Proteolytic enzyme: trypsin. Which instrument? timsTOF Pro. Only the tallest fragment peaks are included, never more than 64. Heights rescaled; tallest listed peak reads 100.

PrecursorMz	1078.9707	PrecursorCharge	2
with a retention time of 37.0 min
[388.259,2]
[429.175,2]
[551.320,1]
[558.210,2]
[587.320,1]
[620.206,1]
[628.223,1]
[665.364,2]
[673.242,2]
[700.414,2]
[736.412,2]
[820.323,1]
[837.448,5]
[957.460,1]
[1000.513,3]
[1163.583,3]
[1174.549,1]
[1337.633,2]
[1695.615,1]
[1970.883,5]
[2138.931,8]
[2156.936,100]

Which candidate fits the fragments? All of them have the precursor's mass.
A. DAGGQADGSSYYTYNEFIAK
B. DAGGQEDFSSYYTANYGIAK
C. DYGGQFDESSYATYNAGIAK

B, sequence DAGGQEDFSSYYTANYGIAK. Match counts for b and y ions: 2 for A, 13 for B and 3 for C.

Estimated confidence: very strong, 99%
Marked peaks:
* 2156.94 = parent
* 1970.88 = y18
* 837.45 = y8
* 1163.58 = y10
* 1000.51 = y9
* 388.26 = y4
* 558.21 = b6
* 665.36 = y6
* 673.24 = b7
* 736.41 = y7
* 1337.63 = y12
* 429.18 = b5
* 551.32 = y5
* 820.32 = b8